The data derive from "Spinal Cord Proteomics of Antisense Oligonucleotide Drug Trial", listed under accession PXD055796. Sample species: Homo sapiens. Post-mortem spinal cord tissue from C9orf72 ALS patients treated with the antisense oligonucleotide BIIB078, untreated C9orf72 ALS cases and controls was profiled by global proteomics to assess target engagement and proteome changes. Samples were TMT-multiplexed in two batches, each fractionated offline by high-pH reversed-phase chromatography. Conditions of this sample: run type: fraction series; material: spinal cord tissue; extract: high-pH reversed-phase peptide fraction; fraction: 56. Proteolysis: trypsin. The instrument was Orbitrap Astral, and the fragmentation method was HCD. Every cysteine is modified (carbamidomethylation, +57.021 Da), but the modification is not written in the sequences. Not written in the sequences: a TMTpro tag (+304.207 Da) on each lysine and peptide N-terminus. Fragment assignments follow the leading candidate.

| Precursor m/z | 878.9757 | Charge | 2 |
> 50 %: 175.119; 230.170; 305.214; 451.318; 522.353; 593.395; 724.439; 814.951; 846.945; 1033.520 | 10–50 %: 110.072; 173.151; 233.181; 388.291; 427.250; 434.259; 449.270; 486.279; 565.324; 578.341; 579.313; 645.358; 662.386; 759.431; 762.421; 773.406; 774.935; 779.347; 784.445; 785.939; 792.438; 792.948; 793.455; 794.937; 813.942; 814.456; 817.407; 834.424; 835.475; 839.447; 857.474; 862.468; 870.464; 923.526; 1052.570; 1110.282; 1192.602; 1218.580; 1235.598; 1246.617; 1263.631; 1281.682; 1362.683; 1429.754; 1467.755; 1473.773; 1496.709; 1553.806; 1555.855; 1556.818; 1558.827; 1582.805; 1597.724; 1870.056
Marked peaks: y1 +K = 451.32; y2 +A = 522.35; y3 +A = 593.40; y4 +M = 724.44; y6 +AQ = 923.53; y7 +E = 1052.57; b1 +E = 434.26; b4 +NR(cit)E = 834.42; b6 +AQ = 1033.52; b8 +MA = 1235.60; b8-NH3 = 1218.58; parent-NH3++ = 870.46; intact tag = 305.21
Candidates: {"ENR(cit)EAQMAAK": "90%", "EN(deam)REAQMAAK": "5%"}
The peaks do not settle the modification site.
Mods: citrullination on R3; Calculated mass: 1755.9435 Da; Precursor error: -3.8 ppm; Matched intensity: 28%; Bonds covered: 7 of 9; Neutral mass: 1755.937 Da; Residues the ladder does not order: N2-R3, A5-Q6